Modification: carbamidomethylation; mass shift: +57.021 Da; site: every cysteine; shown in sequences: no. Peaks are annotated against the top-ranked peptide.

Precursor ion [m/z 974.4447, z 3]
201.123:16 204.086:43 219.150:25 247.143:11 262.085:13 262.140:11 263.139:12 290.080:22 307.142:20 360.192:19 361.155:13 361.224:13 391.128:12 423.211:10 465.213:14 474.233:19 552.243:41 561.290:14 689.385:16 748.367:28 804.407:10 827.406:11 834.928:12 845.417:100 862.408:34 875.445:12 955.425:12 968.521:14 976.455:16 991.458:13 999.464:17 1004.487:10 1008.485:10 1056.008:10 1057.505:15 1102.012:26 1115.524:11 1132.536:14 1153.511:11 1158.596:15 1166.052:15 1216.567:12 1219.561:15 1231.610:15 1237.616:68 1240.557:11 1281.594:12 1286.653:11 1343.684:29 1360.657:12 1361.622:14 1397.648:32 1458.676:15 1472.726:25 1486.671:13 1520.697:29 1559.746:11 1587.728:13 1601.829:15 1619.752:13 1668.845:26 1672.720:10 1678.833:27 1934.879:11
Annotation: 307.142 is y2 +CK; 465.213 is y4 +GT; 552.243 is y5 +S; 748.367 is y7 +PV; 845.417 is y8 +P; 423.211 is y8 2+; 1008.485 is y9 +Y; 999.464 is y17 2+; 1056.008 is y18 2+ +L; 1166.052 is y20 2+ +GY; 1216.567 is y21 2+ +T; 201.123 is b2 +SL; 361.155 is b3 +C; 827.406 is y8-H2O; 991.458 is y9-NH3; 391.128 is CET internal
First choice: SLCETGYLGIRPEYCNYPPVSGTCK
Conf.: very high
Modifications: only the fixed ones
Molecular formula: C126H193N33O41S3
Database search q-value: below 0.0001
Protein match: Uncharacterized protein (A0AC11E7U5)
Location: 33-57
Protein's organism: Ovis aries
Observed mass: 2920.312 Da
Probable co-eluting peptide: VFPVYNPATGEQVCEVQEADKADIDK/3 at m/z 974.80, with 247.143 is b2; 262.140 is y2; 561.290 is y5; 689.385 is y6; 804.407 is y7; 875.445 is y8; 1004.487 is y9; 1231.610 is y11; 1360.657 is y12; 1520.697 is y13; 1619.752 is y14

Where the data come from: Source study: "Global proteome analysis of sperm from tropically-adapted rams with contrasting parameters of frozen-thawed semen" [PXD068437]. The biological material was derived from Ovis aries. The peptides come from proteins digested with trypsin. Mass spectrometer used: Q Exactive Plus.